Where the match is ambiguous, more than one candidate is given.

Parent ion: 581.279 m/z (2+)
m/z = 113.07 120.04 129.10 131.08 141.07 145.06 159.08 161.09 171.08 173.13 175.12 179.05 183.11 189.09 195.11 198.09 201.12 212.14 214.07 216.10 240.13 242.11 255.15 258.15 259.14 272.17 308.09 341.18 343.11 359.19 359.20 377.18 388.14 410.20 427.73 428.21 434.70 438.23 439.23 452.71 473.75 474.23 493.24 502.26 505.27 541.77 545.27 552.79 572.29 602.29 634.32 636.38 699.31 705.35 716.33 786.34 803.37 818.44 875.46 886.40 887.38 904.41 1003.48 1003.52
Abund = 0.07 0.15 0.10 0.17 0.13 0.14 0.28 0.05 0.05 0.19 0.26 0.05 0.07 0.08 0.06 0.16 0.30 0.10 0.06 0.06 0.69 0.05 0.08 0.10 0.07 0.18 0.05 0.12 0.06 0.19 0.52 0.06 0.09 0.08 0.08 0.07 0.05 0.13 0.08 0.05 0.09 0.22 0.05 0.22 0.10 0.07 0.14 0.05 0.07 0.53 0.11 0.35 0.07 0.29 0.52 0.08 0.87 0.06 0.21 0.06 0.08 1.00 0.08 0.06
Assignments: 131.08 is a2, 141.07 is b2-18, 159.08 is b2, 161.09 is TS-28 internal, 171.08 is TS-18 internal, 173.13 is TV-28 internal, 175.12 is y1, 183.11 is TV-18 internal, 189.09 is TS internal, 201.12 is TV internal, 240.13 is b3-18, 255.15 is y2-17, 258.15 is b3, 272.17 is y2, 341.18 is b4-18, 359.19 is b4, 359.20 is y3, 428.21 is b5-18, 452.71 is y9^2, 474.23 is y4, 493.24 is y10-18^2, 545.27 is y5, 602.29 is y6, 699.31 is y7-17, 716.33 is y7, 886.40 is y9-18, 887.38 is y9-17, 904.41 is y9, 1003.48 is y10
Top hit: GTVTSNGADSPR
Confidence: high
Modifications: none | Chemical formula: C45H76N16O20 | Protein match: Translocating chain-associated membrane protein 1 (Tram1, Q91V04) | Position in protein: 356-367 | Measured neutral mass: 1160.543 Da

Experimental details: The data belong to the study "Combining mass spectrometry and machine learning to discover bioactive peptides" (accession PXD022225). In terms of species, the sample is from Mus musculus. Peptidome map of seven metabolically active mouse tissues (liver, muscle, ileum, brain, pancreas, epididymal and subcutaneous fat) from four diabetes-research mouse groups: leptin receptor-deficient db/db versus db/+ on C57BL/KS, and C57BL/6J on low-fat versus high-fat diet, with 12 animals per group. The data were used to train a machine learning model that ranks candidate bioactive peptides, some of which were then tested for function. Conditions of this sample: material: liver; strain: C57BL/KS; genotype: Lepr db/+; health: lean control; time: age 15 weeks. Measurement was carried out with no protease digestion. Peptide fragmentation: HCD.